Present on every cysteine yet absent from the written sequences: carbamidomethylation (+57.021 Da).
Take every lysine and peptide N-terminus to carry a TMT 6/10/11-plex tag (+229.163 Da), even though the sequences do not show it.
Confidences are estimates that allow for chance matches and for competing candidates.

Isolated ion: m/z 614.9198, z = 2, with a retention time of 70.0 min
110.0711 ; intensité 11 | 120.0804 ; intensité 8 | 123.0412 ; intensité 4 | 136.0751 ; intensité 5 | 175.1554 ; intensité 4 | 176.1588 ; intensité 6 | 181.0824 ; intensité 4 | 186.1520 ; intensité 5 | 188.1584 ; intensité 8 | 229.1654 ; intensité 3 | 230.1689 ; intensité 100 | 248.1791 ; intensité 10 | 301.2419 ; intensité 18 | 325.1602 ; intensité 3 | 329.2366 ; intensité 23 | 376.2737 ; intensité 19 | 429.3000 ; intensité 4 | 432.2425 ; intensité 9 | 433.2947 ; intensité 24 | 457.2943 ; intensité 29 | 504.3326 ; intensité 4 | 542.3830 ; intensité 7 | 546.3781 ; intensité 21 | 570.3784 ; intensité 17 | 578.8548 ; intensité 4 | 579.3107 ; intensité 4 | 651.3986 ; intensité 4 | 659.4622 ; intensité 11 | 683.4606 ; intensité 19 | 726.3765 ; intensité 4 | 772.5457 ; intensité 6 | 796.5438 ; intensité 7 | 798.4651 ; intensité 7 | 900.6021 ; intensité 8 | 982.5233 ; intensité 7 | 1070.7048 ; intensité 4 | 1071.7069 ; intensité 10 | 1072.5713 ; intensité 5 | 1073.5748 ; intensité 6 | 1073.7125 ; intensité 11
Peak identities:
y1 +K	376.2737
y2 +G	433.2947
y3 +L	546.3781
y4 +L	659.4622
y5 +L	772.5457
y6 +Q	900.6021
b1 +V	329.2366
b2 +Q	457.2943
b3 +L	570.3784
b4 +L	683.4606
b5 +L	796.5438
a1	301.2419
a2	429.3000
a3	542.3830
cleaved tag	230.1689
Putative peptide: VQLLLGK
Confidence: 0.99
Modified residues: only the fixed ones; Formula: C52[13C]8H107N11[15N]2O13; Monoisotopic mass: 1227.8320 Da; Mass error: -5.7 ppm; Matched intensity: 68%; Backbone bonds with an ion: 6 of 6; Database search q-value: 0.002; Protein: DNA-directed RNA polymerase III subunit RPC4 (Polr3d, Q91WD1); Protein positions: 337-343; Precursor neutral mass: 1227.825 Da

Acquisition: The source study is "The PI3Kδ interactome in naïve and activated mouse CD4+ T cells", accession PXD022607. organism=Mus musculus. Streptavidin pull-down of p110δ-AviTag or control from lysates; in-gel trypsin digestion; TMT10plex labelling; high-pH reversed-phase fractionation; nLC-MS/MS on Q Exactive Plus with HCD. Conditions of this sample: material: CD4+ T cell blasts; extract: streptavidin affinity purification; mixed: p110δ-AviTag vs control pull-down, unstimulated vs TCR-stimulated. Digestion protease: trypsin. MS2 spectra: HCD, acquired on Q Exactive Plus.